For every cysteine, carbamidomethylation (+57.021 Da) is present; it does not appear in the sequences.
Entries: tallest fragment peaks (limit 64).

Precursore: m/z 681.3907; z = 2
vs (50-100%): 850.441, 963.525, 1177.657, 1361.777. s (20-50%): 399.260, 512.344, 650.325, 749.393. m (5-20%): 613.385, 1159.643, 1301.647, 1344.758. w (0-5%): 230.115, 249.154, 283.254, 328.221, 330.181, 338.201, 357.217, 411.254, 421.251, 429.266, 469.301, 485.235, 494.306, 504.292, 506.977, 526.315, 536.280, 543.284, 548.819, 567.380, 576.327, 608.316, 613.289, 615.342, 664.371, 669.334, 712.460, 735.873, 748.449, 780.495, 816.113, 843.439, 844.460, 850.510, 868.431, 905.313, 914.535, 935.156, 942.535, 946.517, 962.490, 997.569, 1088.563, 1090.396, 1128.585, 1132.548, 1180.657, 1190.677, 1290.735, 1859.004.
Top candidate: AIK(+86.04)LTVNDFVR 90%
Modifications: hydroxyisobutyrylation on K3; Molecular formula: C62H104N16O18; Monoisotopic mass: 1360.7715 Da; Error: -3.4 ppm; Explained intensity: 84%; Backbone bonds with an ion: 8 of 10; Order taken from the database: F9-R11
Ion assignments:
421.251: y3
536.280: y4
650.325: y5
749.393: y6
850.441: y7
963.525: y8
1177.657: y9
1290.735: y10
399.260: b3
512.344: b4
613.385: b5
712.460: b6
1159.643: y9-H2O
1361.777: precursor
328.221: internal IK(+86.04)

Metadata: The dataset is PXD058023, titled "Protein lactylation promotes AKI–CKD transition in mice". The sample originates from Mus musculus. Experimental condition: material: kidney. Proteins were subjected to digestion with trypsin. The measurements were made on timsTOF Pro. Note that fragments of known charge are reported as if singly charged.